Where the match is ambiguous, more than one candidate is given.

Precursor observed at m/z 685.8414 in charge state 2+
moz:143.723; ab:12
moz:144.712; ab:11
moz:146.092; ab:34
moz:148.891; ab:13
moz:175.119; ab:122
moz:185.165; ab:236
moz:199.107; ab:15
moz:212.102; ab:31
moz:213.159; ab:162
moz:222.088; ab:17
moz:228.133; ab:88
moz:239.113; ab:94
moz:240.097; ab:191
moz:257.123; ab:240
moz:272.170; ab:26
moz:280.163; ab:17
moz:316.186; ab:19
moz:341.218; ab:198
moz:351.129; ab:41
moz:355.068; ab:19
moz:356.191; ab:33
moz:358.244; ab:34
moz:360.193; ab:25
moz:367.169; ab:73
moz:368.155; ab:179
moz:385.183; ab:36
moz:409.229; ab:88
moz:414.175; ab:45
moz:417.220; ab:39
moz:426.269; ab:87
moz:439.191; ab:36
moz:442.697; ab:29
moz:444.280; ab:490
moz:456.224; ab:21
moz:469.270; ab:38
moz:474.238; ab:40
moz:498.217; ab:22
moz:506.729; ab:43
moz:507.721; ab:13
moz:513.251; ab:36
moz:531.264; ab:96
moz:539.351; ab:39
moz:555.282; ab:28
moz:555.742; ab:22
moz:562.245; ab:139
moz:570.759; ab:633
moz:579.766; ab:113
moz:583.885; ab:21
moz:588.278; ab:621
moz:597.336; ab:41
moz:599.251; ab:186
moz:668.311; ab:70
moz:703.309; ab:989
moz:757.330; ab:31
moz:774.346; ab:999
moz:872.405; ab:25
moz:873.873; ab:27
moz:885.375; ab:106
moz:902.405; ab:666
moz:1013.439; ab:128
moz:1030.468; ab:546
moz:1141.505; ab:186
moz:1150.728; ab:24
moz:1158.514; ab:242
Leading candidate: IVQQQAN[+0.9840]GGGGGQR
Probability: 99%
PTMs: deamidation on N7; Error: -1.2 ppm; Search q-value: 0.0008; Precursor neutral mass: 1369.668 Da; Order not fixed by the main ion series: I1-V2, G12-Q13
Fragment annotation:
- y1+, 175.119
- a2+, 185.165
- b2+, 213.159
- internal VQ, 228.133
- internal QQ, 257.123
- b3+, 341.218
- internal VQQ, 356.191
- y3+, 360.193
- internal QQQ, 385.183
- y4+, 417.220
- b4+, 469.270
- y5+, 474.238
- y6+, 531.264
- y12++, 579.766
- y7+, 588.278
- b5+, 597.336
- y8+, 703.309
- y9-NH3+, 757.330
- y9+, 774.346
- y10-NH3+, 885.375
- y10+, 902.405
- y11-NH3+, 1013.439
- y11+, 1030.468
- y12-NH3+, 1141.505
- y12+, 1158.514

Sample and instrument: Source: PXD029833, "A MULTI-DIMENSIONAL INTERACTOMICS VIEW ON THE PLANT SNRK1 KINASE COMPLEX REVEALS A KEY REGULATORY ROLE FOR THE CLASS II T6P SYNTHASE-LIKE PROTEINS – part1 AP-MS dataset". Sampled organism(s): Arabidopsis thaliana. Protease used: trypsin.